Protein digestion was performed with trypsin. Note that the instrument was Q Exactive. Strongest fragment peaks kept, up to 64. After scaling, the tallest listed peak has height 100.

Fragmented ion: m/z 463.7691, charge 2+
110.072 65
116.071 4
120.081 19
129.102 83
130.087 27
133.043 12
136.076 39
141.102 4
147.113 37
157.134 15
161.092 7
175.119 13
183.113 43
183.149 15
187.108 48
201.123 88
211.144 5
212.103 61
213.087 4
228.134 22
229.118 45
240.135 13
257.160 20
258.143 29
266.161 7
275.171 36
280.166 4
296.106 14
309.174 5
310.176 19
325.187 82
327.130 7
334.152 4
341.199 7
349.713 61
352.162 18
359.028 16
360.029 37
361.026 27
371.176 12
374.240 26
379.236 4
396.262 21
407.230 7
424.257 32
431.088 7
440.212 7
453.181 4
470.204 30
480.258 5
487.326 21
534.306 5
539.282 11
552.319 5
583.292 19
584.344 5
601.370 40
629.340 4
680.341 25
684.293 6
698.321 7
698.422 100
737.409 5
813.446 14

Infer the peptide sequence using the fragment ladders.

The precursor, m/z 463.7691 with charge state 2+, has neutral mass 925.524 Da.

The y ladder begins at 19.018 (water plus a proton) and is read from the C-terminus:
y1 147.113: +128.095 = K
y2 275.171: +128.058 = Q
y3 374.240: +99.069 = V
y4 487.326: +113.086 = L/I
y5 601.370: +114.044 = N
y6 698.422: +97.052 = P
y7 813.446: +115.024 = D
From the end of the y ladder to the whole peptide (MH+): 113.08 = L/I

b ladder (N-terminus first), start = proton (1.007):
b2 229.118: +228.111 = a gap that fits D + L/I, or E + V, or M + P (order open)
b4 440.212: +211.094 = a gap that fits N + P (order open)

The peptide comes out as IDPNLVQK, calculated mass 925.523 Da. The mass differences alone cannot distinguish L from I.

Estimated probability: 99%
Matched peaks: 129.102: y_1-H2O, 130.087: y_1-NH3, 147.113: y_1, 201.123: a_2, 229.118: b_2, 257.160: y_2-H2O, 258.143: y_2-NH3, 275.171: y_2, 325.187: internal-PNL, 327.130: internal-DPN, 341.199: y_6-NH3^2, 349.713: y_6^2, 374.240: y_3, 407.230: y_7^2, 424.257: internal-PNLV, 440.212: b_4, 487.326: y_4, 584.344: y_5-NH3, 601.370: y_5, 698.422: y_6, 813.446: y_7